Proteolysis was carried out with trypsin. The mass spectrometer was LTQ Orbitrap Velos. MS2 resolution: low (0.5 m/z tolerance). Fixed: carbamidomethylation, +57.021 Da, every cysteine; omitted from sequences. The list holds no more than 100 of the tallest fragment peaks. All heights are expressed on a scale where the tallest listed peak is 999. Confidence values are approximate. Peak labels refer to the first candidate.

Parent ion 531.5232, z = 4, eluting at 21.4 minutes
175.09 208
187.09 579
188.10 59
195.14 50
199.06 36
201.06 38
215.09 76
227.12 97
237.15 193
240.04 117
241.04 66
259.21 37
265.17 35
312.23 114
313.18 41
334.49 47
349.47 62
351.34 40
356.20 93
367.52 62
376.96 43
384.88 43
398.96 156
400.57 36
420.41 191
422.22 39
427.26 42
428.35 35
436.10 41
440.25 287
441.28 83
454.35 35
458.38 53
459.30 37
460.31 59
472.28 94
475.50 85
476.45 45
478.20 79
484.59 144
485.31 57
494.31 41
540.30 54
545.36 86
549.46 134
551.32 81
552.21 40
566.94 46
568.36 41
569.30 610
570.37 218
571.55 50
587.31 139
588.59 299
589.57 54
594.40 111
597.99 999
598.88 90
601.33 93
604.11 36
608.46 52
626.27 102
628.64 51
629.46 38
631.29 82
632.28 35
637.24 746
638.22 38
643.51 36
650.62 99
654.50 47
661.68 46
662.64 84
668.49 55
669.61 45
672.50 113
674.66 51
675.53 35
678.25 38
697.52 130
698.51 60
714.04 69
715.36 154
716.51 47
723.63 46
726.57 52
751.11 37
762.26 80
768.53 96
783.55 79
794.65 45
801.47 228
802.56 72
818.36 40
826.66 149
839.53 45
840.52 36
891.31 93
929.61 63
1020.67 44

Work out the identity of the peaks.
175.09 is y1, 187.09 is a2, 215.09 is b2, 312.23 is y2, 398.96 is y10^3+, 420.41 is y7^2+, 440.25 is y3, 441.28 is y3 M+1, 454.35 is b4-H2O, 472.28 is b4, 549.46 is y9^2+, 551.32 is y4-H2O or y14^3+, 569.30 is y4, 570.37 is y4 M+1, 594.40 is y15^3+, 597.99 is y10^2+, 601.33 is b5, 637.24 is y16^3+, 650.62 is b17^3+, 672.50 is b6, 697.52 is y5, 698.51 is y5 M+1, 768.53 is y6, 801.47 is b7, 802.56 is b7 M+1, 826.66 is y14^2+, 839.53 is y7, 891.31 is y15^2+, 929.61 is b8

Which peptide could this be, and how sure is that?
TLKEEAEKPEEAAKEQHR (prob. 99%)

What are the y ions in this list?
y1, y2, y3, y4, y5, y6, y7, y9, y10, y14, y15 and y16.